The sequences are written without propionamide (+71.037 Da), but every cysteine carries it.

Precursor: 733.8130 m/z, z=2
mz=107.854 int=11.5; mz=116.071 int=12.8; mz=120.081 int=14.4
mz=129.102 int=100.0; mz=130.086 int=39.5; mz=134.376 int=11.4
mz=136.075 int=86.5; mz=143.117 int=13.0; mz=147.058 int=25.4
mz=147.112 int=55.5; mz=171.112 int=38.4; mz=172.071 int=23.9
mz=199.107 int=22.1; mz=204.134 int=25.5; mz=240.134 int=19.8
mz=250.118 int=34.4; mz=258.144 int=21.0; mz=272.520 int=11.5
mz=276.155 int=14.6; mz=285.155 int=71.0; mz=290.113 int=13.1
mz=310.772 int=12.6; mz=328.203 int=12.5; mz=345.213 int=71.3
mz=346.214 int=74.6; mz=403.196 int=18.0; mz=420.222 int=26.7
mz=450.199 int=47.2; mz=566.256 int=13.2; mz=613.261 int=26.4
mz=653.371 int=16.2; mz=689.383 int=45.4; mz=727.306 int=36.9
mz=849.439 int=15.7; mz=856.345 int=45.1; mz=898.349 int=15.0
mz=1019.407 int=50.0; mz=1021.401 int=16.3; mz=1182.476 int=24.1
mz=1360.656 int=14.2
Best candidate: IGNYYENYCEK
Assignment confidence: 0.99
Lower-ranked matches: none close
PTMs: only the fixed ones
Chemical formula: C65H91N15O22S
Theoretical neutral mass: 1465.6184 Da
Intensity explained: 56%
Bond coverage: 9 of 10
From protein: Cuticlin-1 (A0A8R2A5S8)
Location: 313-323
Taxon: Acyrthosiphon pisum
Precursor neutral mass: 1465.611 Da
Order taken from the database: I1-G2
Ion assignments: y1-18 129.102, immonium Y 136.075, b3 285.155, y1 147.112, y7 1019.407, y3 450.199, y6 856.345, y1-17 130.086, b2 171.112, y5 727.306, y4 613.261, y8 1182.476, GN internal 172.071, y2-18 258.144, y2 276.155, a2 143.117

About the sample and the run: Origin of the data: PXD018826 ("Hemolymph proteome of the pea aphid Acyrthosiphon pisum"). The sample comes from Acyrthosiphon pisum. Recorded for this sample: strain: LL01; material: hemolymph; extract: hemolymph supernatant, 2D gel spot, trypsin digest; fraction: 2D gel spot 7. Proteolysis was carried out with trypsin. The instrument in this experiment was Q Exactive.